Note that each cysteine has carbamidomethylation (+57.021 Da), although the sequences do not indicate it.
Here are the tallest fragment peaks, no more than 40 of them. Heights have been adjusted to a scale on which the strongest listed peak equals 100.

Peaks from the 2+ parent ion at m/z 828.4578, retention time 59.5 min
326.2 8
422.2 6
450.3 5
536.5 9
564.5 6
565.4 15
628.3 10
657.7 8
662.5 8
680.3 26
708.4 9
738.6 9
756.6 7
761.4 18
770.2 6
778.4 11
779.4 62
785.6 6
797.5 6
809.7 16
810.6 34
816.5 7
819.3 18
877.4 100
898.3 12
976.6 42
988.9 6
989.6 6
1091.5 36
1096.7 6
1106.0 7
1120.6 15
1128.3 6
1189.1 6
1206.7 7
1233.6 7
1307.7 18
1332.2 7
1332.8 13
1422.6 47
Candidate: VK(+6)DTDDVPMILVGNK(+6) - 0.99
Molecular formula: C59[13C]12H122N18O24S | Precursor error: +0.5 ppm | Explained intensity: 70% | Backbone bonds with an ion: 9 of 14 | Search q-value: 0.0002 | Neutral mass: 1654.901 Da | Order not fixed by the main ion series: V1-K2, P8-I10, G13-K15
Explained peaks: y8 (877.4); b7 (779.4); y13 (1422.6); y9 (976.6); y10 (1091.5); b6 (680.3); b7-H2O (761.4); parent-H2O^2 (819.3); y12 (1307.7); b5 (565.4); b10 (1120.6); b12 (1332.8); y5 (536.5); b6-H2O (662.5); b11 (1233.6); y11 (1206.7); y14-H2O^2 (770.2); a4 (422.2); b4 (450.3)

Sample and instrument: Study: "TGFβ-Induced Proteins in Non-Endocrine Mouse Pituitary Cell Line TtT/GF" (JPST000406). In terms of species, the sample is from Mus musculus. Recorded for this sample: strain: TtT/GF; material: cultured cells; silac mix: vehicle (light) and TGFβ (heavy); fraction: fraction 4. The protease here was trypsin. The spectra were recorded on LTQ Orbitrap. MS2 resolution: low (0.5 m/z tolerance).